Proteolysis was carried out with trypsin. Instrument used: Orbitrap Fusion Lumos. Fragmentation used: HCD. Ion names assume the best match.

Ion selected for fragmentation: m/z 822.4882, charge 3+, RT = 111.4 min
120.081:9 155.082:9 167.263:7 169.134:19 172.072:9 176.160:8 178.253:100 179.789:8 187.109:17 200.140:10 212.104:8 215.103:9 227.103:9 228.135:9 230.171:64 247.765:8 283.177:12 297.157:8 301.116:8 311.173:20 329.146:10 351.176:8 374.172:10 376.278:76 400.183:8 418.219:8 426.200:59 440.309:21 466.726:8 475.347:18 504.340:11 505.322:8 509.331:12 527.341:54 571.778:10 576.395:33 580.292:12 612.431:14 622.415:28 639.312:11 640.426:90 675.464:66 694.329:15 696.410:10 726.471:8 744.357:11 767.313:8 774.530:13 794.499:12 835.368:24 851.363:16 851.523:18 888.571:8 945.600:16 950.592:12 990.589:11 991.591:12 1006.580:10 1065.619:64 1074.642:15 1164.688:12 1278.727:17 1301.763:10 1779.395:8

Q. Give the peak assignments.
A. int. PG at 155.082, int. GN at 172.072, int. VD-CO at 187.109, int. NI-CO at 200.140, int. PGG at 212.104, int. VD at 215.103, int. NI at 228.135, intact tag at 230.171, int. EGN at 301.116, int. PGGV at 311.173, int. DVN at 329.146, y1 at 376.278, int. EGNV at 400.183, int. PGGVD at 426.200, b2 at 440.309, y2 at 475.347, b3-H2O at 509.331, b3 at 527.341, y3 at 576.395, a4 at 612.431, b4-H2O at 622.415, b4 at 640.426, y4 at 675.464, y5 at 774.530, b6 at 794.499, b7 at 851.523, y6 at 888.571, y7 at 945.600, b8 at 950.592, b9 at 1065.619, y8 at 1074.642, b10 at 1164.688, b11 at 1278.727, y10 at 1301.763

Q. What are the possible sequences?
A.
- [+229.1629]-PISIPGGVDVNIEGNVVTVK[+229.1629] | near certain, 99%

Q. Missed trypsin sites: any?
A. None.

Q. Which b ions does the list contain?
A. b2, b3, b4, b6, b7, b8, b9, b10 and b11.